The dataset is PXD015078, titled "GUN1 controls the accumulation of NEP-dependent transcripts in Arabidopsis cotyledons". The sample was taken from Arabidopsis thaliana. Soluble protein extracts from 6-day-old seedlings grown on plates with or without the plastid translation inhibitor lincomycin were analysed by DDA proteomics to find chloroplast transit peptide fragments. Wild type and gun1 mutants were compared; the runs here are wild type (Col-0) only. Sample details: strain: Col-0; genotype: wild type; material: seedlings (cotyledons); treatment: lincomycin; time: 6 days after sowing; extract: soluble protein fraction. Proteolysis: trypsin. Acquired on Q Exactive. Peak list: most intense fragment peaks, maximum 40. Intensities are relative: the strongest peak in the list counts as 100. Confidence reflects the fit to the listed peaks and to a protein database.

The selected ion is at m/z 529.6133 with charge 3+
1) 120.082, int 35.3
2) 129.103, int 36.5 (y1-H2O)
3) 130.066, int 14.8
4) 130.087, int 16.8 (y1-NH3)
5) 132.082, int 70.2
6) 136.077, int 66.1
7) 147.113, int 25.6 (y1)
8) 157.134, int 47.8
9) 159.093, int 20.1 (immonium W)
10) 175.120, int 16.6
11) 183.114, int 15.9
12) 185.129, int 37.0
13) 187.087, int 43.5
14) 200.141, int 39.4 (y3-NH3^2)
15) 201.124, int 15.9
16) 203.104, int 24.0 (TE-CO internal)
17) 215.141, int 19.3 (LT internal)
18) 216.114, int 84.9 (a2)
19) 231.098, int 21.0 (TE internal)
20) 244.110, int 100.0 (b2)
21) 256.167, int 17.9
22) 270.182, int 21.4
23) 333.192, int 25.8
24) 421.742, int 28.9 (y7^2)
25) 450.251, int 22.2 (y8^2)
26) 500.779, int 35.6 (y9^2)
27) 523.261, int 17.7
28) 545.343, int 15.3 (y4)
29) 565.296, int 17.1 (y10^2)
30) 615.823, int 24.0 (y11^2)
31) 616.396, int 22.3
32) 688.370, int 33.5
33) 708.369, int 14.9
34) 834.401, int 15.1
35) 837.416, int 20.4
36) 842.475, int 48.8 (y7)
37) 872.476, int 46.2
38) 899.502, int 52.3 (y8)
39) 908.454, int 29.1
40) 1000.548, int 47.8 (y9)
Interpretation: GWLTETGPEAELRK (confident, 99%)
Mods: none
Molecular formula: C70H111N19O23
Theoretical neutral mass: 1585.8100 Da
Error: +5.1 ppm
Intensity explained: 52%
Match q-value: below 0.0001
Neutral mass: 1585.818 Da